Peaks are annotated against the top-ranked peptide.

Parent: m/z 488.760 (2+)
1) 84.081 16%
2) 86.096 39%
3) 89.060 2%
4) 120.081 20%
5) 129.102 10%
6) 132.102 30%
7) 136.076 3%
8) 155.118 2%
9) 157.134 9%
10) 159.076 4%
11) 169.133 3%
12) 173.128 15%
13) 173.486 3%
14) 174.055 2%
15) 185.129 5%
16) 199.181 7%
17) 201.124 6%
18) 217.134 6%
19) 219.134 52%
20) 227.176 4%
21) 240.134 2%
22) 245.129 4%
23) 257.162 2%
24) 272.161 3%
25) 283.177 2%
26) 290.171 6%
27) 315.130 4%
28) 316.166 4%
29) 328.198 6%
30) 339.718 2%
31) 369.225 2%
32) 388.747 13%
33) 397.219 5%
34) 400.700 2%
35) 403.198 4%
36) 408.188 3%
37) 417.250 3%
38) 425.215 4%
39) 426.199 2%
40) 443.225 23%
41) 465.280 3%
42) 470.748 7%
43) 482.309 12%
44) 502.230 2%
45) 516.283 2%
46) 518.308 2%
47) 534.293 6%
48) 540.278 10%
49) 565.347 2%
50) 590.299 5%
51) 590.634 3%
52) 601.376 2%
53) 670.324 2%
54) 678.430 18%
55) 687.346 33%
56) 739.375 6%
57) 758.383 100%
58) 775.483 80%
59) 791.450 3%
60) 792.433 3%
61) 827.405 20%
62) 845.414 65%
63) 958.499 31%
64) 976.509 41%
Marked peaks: y1 (132.102), y2 (219.134), y3 (290.171), y5 (534.293), b2 (257.162), b3 (328.198), b4 (443.225), b5 (540.278), b6 (687.346), b7 (758.383), b8 (845.414), y2-H2O (201.124), y3-H2O (272.161), y5-H2O (516.283), b2-NH3 (240.134), b4-H2O (425.215), b4-NH3 (426.199), b6-NH3 (670.324), b8-H2O (827.405), p (976.509), internal AS (159.076), internal PF-CO (217.134), internal PF (245.129), internal QAD (315.130), internal PFA (316.166), internal PFAS (403.198), imm K-NH3 (84.081), imm L/I (86.096), imm F (120.081)
Assignment: KQADPFASL
How sure: very strong
Next best: none in contention
PTMs: none; Chemical formula: C44H69N11O14; Matched intensity: 65%; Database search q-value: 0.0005; Residues whose order the peaks leave open: K1-Q2

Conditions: The biological material was derived from Homo sapiens. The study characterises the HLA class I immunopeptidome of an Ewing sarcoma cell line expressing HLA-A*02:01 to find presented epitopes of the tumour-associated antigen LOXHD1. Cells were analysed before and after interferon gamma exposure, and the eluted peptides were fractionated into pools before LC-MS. Experimental condition: run type: fraction series; strain: SK-N-MC expressing HLA-A*02:01; material: cells; health: Ewing sarcoma; treatment: untreated; extract: HLA class I peptides (bb7.2 immunoprecipitation); fraction: 3. The workflow contained no protease digestion step. Data acquired on Orbitrap Fusion.